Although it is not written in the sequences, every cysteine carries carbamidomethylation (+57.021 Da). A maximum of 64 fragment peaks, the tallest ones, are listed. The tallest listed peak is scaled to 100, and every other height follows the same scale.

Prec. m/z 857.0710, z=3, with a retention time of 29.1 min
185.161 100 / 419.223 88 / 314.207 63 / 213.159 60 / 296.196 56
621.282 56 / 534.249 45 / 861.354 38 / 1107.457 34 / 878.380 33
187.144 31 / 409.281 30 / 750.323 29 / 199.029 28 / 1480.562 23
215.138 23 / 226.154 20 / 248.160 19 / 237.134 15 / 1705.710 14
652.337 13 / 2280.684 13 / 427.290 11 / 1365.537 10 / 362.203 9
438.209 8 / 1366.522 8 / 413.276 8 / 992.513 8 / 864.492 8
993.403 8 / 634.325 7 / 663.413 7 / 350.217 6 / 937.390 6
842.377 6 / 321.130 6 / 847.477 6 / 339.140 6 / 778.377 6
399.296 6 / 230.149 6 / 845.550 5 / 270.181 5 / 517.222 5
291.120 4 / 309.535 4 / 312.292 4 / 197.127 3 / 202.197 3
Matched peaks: 187.144: IT-CO internal | 197.127: IT-H2O internal | 213.159: b2 | 215.138: IT internal | 226.154: PK internal | 230.149: y2-H2O | 237.134: VH internal | 248.160: y2 | 296.196: b3-H2O | 314.207: b3 | 321.130: HSN-H2O internal | 339.140: HSN internal | 350.217: IVH internal | 362.203: y3 | 399.296: a4 | 409.281: b4-H2O | 419.223: y4 | 427.290: b4 | 438.209: VHSN internal | 517.222: y5-NH3 | 534.249: y5 | 621.282: y6 | 663.413: b6 | 750.323: y7 | 861.354: y8-NH3 | 864.492: b8 | 878.380: y8 | 993.403: y9 | 1107.457: y10 | 1365.537: y12 | 1480.562: y13 | 1705.710: y15
Candidates:
* VITIVHSNPKDEENDQESDGNTK [near certain]
Mods: none
Calculated monoisotopic mass: 2568.1940 Da
Mass error: -1.1 ppm
Stretches of unproven order: V1-I2, V5-H6, S7-N8, P9-K10, T22-K23

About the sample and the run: The sample is from Schistosoma mansoni. Sample conditions: material: esophageal fragment of adult worm; time: adult, 45 days after mouse infection. The protease here was trypsin. The mass spectrometer used for acquisition was Q Exactive HF.